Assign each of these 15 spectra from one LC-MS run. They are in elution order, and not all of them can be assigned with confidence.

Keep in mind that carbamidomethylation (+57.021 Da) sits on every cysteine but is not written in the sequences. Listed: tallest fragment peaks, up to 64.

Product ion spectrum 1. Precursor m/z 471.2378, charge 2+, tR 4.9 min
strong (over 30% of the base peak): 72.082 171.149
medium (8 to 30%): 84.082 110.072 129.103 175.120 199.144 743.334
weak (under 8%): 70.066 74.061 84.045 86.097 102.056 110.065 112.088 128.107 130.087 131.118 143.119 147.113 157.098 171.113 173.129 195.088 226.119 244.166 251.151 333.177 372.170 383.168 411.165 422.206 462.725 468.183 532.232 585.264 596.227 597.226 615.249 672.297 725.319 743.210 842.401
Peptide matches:
#1 VVASDHGEK (secure)
Error: -0.4 ppm
Bonds covered: 6 of 8
Stretches of unproven order: D5-H6, G7-E8
Ions assigned: y1+ +K = 147.11; y3+ +GE = 333.18; y5+ +DH = 585.26; y6+ +S = 672.30; y7+ +A = 743.33; y7++ = 372.17; y8+ +V = 842.40; b2+ +VV = 199.14; y1-H2O+ = 129.10; y1-NH3+ = 130.09; y7-H2O+ = 725.32; a2+ = 171.15; p-NH3++ = 462.73; internal VA-CO = 143.12; internal VA = 171.11; internal HG = 195.09; internal ASDH = 411.17; immonium V = 72.08; immonium E-H2O = 84.05; immonium K-NH3 = 84.08; immonium E = 102.06; immonium H = 110.07

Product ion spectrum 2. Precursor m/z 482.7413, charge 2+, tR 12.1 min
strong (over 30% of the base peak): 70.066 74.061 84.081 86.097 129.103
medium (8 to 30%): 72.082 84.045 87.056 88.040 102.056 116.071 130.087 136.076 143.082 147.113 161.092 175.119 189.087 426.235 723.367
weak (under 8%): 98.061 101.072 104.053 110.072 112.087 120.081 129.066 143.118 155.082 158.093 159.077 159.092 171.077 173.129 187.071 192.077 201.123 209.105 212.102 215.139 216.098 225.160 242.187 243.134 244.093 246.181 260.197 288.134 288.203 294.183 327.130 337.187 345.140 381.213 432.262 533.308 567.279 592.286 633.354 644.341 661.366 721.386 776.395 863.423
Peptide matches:
#1 TSDQTWVK (secure)
Error: +2.0 ppm
Bonds covered: 7 of 7
Stretches of unproven order: none
Ions assigned: y1+ +K = 147.11; y2+ +V = 246.18; y3+ +W = 432.26; y4+ +T = 533.31; y5+ +Q = 661.37; y6+ +D = 776.40; y7+ +S = 863.42; b2+ +TS = 189.09; y1-H2O+ = 129.10; y1-NH3+ = 130.09; y5-NH3+ = 644.34; b2-H2O+ = 171.08; a1+ = 74.06; a2+ = 161.09; internal DQT-H2O = 327.13; internal DQT = 345.14; immonium V = 72.08; immonium Q-NH3 = 84.05; immonium K-NH3 = 84.08; immonium D = 88.04; immonium Q = 101.07; immonium W = 159.09

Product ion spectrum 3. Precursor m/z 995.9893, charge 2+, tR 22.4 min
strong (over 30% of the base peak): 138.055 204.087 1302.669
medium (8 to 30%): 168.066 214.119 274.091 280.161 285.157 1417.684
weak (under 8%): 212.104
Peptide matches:
#1 VNASTTDPNSTVEQSALTR (uncertain)
Ions assigned: y12+ = 1302.67; y13+ +D = 1417.68; b2+ +VN = 214.12; b3+ +A = 285.16; internal PN = 212.10

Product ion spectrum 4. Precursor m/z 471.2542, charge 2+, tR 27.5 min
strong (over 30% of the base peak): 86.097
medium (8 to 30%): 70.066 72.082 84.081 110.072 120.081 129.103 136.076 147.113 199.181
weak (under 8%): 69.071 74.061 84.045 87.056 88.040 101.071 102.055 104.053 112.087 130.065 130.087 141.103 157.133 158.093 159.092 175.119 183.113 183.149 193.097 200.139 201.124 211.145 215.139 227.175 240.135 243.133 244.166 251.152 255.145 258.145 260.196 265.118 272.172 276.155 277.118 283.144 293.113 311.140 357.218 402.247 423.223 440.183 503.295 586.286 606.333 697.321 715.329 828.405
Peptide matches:
#1 IIEYFEK (secure)
Error: +3.5 ppm
Bonds covered: 6 of 6
Stretches of unproven order: none
Ions assigned: y1+ +K = 147.11; y2+ +E = 276.16; y3+ +F = 423.22; y4+ +Y = 586.29; y5+ +E = 715.33; y6+ +I = 828.41; b2+ +II = 227.18; y1-H2O+ = 129.10; y1-NH3+ = 130.09; y2-H2O+ = 258.15; y5-H2O+ = 697.32; a2+ = 199.18; internal IE-CO = 215.14; internal IE = 243.13; internal EY-CO = 265.12; internal FE = 277.12; internal YF-CO = 283.14; internal EY = 293.11; internal YF = 311.14; internal EYF = 440.18; immonium E-H2O = 84.05; immonium K-NH3 = 84.08; immonium L/I = 86.10; immonium E = 102.06; immonium F = 120.08; immonium Y = 136.08

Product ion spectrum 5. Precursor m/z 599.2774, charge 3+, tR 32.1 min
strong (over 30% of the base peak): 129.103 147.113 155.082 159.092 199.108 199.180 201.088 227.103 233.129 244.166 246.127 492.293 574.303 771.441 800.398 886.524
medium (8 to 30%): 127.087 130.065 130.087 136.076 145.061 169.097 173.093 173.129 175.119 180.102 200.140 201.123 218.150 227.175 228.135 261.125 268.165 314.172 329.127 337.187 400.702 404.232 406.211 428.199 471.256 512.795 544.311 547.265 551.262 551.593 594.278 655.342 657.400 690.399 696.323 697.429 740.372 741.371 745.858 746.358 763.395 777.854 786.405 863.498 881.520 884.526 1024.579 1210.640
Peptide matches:
#1 SGPYGFHEM[+15.9949]QELWAK (secure)
Error: +3.8 ppm
Bonds covered: 7 of 14
Stretches of unproven order: S1-G2, G5-F6, H7-L12
Ions assigned: y1+ +K = 147.11; y2+ +A = 218.15; y3+ +W = 404.23; y9++ = 594.28; y11++ +GF = 696.32; y12++ +Y = 777.85; b2+ +SG = 145.06; y1-H2O+ = 129.10; y1-NH3+ = 130.09; y2-H2O+ = 200.14; y2-NH3+ = 201.12; y12-CH4SO++ = 745.86; immonium Y = 136.08; immonium W = 159.09; y12-CH4SO++ isotope = 746.36

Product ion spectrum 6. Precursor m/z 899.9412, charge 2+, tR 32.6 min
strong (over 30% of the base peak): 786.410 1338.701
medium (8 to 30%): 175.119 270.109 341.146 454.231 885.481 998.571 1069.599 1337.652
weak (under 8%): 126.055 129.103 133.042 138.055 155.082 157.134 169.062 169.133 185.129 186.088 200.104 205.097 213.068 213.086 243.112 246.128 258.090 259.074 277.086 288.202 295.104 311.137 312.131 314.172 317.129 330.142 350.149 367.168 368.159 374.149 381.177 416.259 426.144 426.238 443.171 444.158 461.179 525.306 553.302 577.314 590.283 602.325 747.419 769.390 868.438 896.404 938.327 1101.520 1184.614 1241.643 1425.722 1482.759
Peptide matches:
#1 MGQGSPGDALVPSGEQLR (secure)
Error: -0.1 ppm
Bonds covered: 13 of 17
Stretches of unproven order: M1-Q3, P12-S13, G14-E15
Ions assigned: y1+ +R = 175.12; y2+ +L = 288.20; y3+ +Q = 416.26; y5+ +GE = 602.33; y7+ +PS = 786.41; y8+ +V = 885.48; y9+ +L = 998.57; y10+ +A = 1069.60; y11+ +D = 1184.61; y12+ +G = 1241.64; y13+ +P = 1338.70; y14+ +S = 1425.72; y15+ +G = 1482.76; b3+ +MGQ = 317.13; b4+ +G = 374.15; b5+ +S = 461.18; y7-NH3+ = 769.39; y8-NH3+ = 868.44; b5-H2O+ = 443.17; b5-NH3+ = 444.16; b10-H2O+ = 896.40; internal PG = 155.08; internal AL-CO = 157.13; internal AL = 185.13; internal GQ = 186.09; internal PGD = 270.11; internal GQGS = 330.14; internal PGDA = 341.15; internal PGDAL = 454.23; internal PGDALV = 553.30

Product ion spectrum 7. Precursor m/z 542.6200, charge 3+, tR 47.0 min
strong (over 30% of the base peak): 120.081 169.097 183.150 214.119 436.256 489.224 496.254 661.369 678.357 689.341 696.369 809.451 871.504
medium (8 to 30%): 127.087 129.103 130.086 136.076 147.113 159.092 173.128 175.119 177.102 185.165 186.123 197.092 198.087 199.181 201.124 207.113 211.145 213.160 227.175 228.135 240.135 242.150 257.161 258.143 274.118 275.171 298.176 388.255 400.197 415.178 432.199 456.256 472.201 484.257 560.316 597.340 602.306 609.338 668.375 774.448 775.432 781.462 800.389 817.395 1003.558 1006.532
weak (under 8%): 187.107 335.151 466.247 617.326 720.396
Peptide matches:
#1 [-17.0265]-QRLDISIQSLGPCR (secure)
Error: +1.6 ppm
Bonds covered: 10 of 13
Stretches of unproven order: Q1-D4
Ions assigned: y1+ +R = 175.12; y2+ +C = 335.15; y3+ +P = 432.20; y4+ +G = 489.22; y5+ +L = 602.31; y6+ +S = 689.34; y7+ +Q = 817.40; b4+ = 496.25; b5+ +I = 609.34; b6+ +S = 696.37; b7+ +I = 809.45; y3-NH3+ = 415.18; y4-NH3+ = 472.20; y7-H2O++ = 400.20; b6-H2O+ = 678.36; b9-H2O+ = 1006.53; b10-H2O++ = 560.32; a6+ = 668.38; a7+ = 781.46; internal SLG-H2O = 240.14; internal SLG = 258.14

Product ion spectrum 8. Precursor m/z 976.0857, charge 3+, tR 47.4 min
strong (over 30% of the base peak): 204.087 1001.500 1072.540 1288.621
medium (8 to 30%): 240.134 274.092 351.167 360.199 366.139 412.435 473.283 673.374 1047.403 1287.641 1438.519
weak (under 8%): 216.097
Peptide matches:
#1 KQDDADQDMMMAGMASQAAQEAELNAR (probable)
Error: -0.3 ppm
Bonds covered: 5 of 26
Stretches of unproven order: K1-M9, M10-Q17, A19-E23, N25-R27
Ions assigned: y3+ +NAR = 360.20; y4+ +L = 473.28; y9+ = 1001.50; y10+ +A = 1072.54; b9+ = 1047.40; b2-NH3+ = 240.13; internal SQ = 216.10

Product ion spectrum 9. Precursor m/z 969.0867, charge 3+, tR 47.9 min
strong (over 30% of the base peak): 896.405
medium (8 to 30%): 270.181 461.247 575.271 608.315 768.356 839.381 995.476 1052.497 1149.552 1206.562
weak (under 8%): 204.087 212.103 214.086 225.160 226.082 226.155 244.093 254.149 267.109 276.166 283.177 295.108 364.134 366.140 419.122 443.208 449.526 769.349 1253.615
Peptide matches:
#1 GLVFM[+15.9949]SICEENENCGPGVGACFGQTR (probable)
Error: +2.9 ppm
Bonds covered: 11 of 25
Stretches of unproven order: G1-V3, F4-C14, G23-Q24, T25-R26
Ions assigned: y2+ +TR = 276.17; y4+ +GQ = 461.25; y5+ +F = 608.32; y6+ +C = 768.36; y7+ +A = 839.38; y8+ +G = 896.41; y9+ +V = 995.48; y10+ +G = 1052.50; y11+ +P = 1149.55; y11++ = 575.27; y12+ +G = 1206.56; b3+ +GLV = 270.18; internal GPG = 212.10; internal EN-H2O = 226.08; internal EN = 244.09; internal PGV = 254.15; internal CEE = 419.12

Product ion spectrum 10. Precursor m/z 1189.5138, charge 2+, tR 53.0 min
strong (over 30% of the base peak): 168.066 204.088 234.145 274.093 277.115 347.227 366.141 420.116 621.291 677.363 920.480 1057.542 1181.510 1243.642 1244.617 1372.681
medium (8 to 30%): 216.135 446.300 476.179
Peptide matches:
#1 SDGCFYEFEWHTAAACVLSK (probable)
Error: -0.5 ppm
Bonds covered: 8 of 19
Stretches of unproven order: S1-C4, F5-F8, E9-W10, T12-A14, A15-C16, S19-K20
Ions assigned: y2+ +SK = 234.15; y3+ +L = 347.23; y4+ +V = 446.30; y6+ +AC = 677.36; y9+ +TAA = 920.48; y10+ +H = 1057.54; y12+ +EW = 1372.68; b4+ = 420.12; y2-H2O+ = 216.14; internal EF = 277.12

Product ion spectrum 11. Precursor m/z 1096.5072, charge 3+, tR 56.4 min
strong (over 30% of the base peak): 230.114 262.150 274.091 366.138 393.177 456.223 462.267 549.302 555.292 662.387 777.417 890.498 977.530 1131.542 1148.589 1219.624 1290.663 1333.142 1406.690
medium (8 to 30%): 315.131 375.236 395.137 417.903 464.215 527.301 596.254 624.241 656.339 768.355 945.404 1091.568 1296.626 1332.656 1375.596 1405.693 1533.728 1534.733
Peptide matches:
#1 TQYACPPFNVTECSVQDAAGNSIDLSSLSR (secure)
Error: +3.9 ppm
Bonds covered: 18 of 29
Stretches of unproven order: T1-Q2, P6-V15, S29-R30
Ions assigned: y2+ +SR = 262.15; y3+ +L = 375.24; y4+ +S = 462.27; y5+ +S = 549.30; y6+ +L = 662.39; y7+ +D = 777.42; y8+ +I = 890.50; y9+ +S = 977.53; y10+ +N = 1091.57; y11+ +G = 1148.59; y12+ +A = 1219.62; y13+ +A = 1290.66; y14+ +D = 1405.69; y15+ +Q = 1533.73; y25++ = 1332.66; b2+ +TQ = 230.11; b3+ +Y = 393.18; b4+ +A = 464.22; b5+ +C = 624.24; a5+ = 596.25; internal QDA = 315.13; internal YAC = 395.14; internal PPFN = 456.22; internal PPFNV = 555.29; internal PPFNVT = 656.34; y15+ isotope = 1534.73

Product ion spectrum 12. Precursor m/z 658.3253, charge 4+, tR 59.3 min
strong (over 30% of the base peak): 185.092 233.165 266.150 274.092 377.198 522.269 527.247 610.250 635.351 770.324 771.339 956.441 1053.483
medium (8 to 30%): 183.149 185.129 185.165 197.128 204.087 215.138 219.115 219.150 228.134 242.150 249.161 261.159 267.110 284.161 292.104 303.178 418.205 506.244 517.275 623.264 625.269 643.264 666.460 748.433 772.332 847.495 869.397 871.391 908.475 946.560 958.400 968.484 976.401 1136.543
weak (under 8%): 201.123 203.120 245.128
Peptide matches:
#1 IYSHDGTDSPPDANDVVVILNNFK (probable)
Error: +2.3 ppm
Bonds covered: 7 of 23
Stretches of unproven order: I1-S9, P10-D12, A13-V16, N21-K24
Ions assigned: y4+ = 522.27; y5+ +L = 635.35; y6+ +I = 748.43; y7+ +V = 847.50; y8+ +V = 946.56; b9+ = 976.40; b12++ +PPD = 643.26; b9-H2O+ = 958.40; a2+ = 249.16

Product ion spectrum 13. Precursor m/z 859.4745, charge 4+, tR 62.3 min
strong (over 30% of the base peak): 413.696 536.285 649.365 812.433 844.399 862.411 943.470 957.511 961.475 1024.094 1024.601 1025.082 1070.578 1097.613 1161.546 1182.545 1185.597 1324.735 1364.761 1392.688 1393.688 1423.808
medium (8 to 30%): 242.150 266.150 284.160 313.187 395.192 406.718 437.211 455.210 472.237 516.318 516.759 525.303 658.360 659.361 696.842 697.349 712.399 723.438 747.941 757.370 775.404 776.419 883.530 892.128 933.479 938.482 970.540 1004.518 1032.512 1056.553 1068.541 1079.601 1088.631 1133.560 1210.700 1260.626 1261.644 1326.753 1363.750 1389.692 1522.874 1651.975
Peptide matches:
#1 RETWTTSVAEVQPSVLQVVNLPLVERPVCK (probable)
Error: +8.6 ppm
Bonds covered: 12 of 29
Stretches of unproven order: R1-S7, P13-Q17, P22-E25, R26-K30
Ions assigned: y5+ = 659.36; y9+ = 1097.61; y10+ +L = 1210.70; y11+ +N = 1324.74; y12+ +V = 1423.81; y12++ = 712.40; y13+ +V = 1522.87; y18++ = 1024.09; b7+ = 862.41; b8+ +V = 961.48; b9+ +A = 1032.51; b9++ = 516.76; b10+ +E = 1161.55; b11+ +V = 1260.63; y9-H2O+ = 1079.60; b6-H2O+ = 757.37; b7-H2O+ = 844.40; b8-H2O+ = 943.47; b8-H2O++ = 472.24; a8+ = 933.48; a9+ = 1004.52; a10+ = 1133.56; internal PSV-H2O = 266.15; internal PSV = 284.16; internal VVN = 313.19; internal PSVLQ = 525.30; y18++ isotope = 1024.60

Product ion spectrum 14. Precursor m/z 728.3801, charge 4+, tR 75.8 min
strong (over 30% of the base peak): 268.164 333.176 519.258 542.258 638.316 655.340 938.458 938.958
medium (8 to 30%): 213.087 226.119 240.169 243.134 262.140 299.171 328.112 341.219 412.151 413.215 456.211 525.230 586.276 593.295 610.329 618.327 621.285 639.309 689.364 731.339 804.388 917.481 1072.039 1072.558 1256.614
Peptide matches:
#1 IENANLIPAVPDDKFQDLLDAVWADK (probable)
Error: +3.5 ppm
Bonds covered: 12 of 25
Stretches of unproven order: I1-E2, N3-N5, P8-V10, P11-L18, D25-K26
Ions assigned: y2+ +DK = 262.14; y3+ +A = 333.18; y4+ +W = 519.26; y5+ +V = 618.33; y6+ +A = 689.36; y7+ +D = 804.39; y8+ +L = 917.48; y16++ = 938.46; y19++ +PAV = 1072.04; b2+ +IE = 243.13; b5+ +NAN = 542.26; b6+ +L = 655.34; y11-NH3+ = 1256.61; b5-NH3+ = 525.23; b6-NH3+ = 638.32; internal PD = 213.09; internal PAV = 268.16; internal ANL = 299.17; internal PDD = 328.11; internal NLI = 341.22; internal NANL = 413.22; internal PDDK = 456.21; internal PDDKFQ = 731.34; y16++ isotope = 938.96

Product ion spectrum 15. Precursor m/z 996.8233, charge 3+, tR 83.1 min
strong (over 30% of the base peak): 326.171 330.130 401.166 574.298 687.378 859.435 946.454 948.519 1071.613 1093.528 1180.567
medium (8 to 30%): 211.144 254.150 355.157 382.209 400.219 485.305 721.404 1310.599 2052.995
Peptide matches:
#1 TLQGLPLDLPLEEEMESFSGDLGNLDR (probable)
Error: +1.6 ppm
Bonds covered: 7 of 26
Stretches of unproven order: T1-G4, L5-E16, G20-D21, G23-R27
Ions assigned: y5+ = 574.30; y6+ +L = 687.38; y8+ +GD = 859.44; y9+ +S = 946.45; y10+ +F = 1093.53; y11+ +S = 1180.57; b4+ = 400.22; b3-NH3+ = 326.17; b4-H2O+ = 382.21; internal LP = 211.14

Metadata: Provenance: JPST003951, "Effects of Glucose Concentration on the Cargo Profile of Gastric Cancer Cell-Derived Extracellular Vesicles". Taxonomy: Mus musculus. Recorded for this sample: strain: GAN-KP gastric cancer cells; material: extracellular vesicles from conditioned medium. Protease for the digest: trypsin. Measured on Q Exactive.